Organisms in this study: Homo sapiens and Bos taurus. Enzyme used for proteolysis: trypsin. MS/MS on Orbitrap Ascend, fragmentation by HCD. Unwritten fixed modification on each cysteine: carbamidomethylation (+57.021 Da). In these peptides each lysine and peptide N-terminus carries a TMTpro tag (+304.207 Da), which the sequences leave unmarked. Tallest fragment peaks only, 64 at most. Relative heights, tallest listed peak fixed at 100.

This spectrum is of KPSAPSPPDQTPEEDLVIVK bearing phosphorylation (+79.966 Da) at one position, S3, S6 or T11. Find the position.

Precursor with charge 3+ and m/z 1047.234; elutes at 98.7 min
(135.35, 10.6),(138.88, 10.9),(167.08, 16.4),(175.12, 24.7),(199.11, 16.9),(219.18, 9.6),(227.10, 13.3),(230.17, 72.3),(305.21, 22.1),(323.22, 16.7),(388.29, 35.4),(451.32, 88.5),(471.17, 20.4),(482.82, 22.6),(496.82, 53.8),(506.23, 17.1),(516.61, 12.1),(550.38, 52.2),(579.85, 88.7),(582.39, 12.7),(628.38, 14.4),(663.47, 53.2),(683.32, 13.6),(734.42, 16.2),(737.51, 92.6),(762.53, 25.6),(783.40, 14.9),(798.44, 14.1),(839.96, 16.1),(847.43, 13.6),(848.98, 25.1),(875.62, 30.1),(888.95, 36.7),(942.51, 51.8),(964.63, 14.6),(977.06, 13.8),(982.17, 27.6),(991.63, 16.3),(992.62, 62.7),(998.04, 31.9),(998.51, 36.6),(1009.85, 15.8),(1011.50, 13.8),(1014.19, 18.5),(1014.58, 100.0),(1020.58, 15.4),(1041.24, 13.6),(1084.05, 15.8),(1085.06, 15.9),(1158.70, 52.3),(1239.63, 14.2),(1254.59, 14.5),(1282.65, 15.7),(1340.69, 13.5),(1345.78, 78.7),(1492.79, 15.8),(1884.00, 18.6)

The modification is located at S6, i.e. KPSAPS[+79.9663]PPDQTPEEDLVIVK. Checked against b4++ at 496.82 and b4+ at 992.62: S6 fits, no fit for S3. The fragment evidence, b9++ at 783.40, y14++ at 942.51 and y14+ at 1884.00, agrees with S6 but not with T11.

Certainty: firm, 99%
Ion assignments: 1014.58 = prec-H3PO4+++, 737.51 = b1+, 579.85 = b6-H3PO4++, 451.32 = y1+, 1345.78 = y9+, 992.62 = b4+, 496.82 = b4++, 663.47 = y3+, 1158.70 = b6-H3PO4+, 550.38 = y2+, 942.51 = y14++, 888.95 = b11-H2O++, 875.62 = y5+, 762.53 = y4+, 848.98 = b11-H3PO4++, 305.21 = whole tag, 471.17 = int(PEED), 1884.00 = y14+, 199.11 = int(TP), 734.42 = b9-H3PO4++, 1084.05 = b15-H3PO4++, 783.40 = b9++, 964.63 = a4+, 628.38 = b7-H3PO4++, 798.44 = b10-H3PO4++, 1041.24 = prec-H2O+++, 847.43 = b10++, 683.32 = int(PEEDLV), 227.10 = int(PE)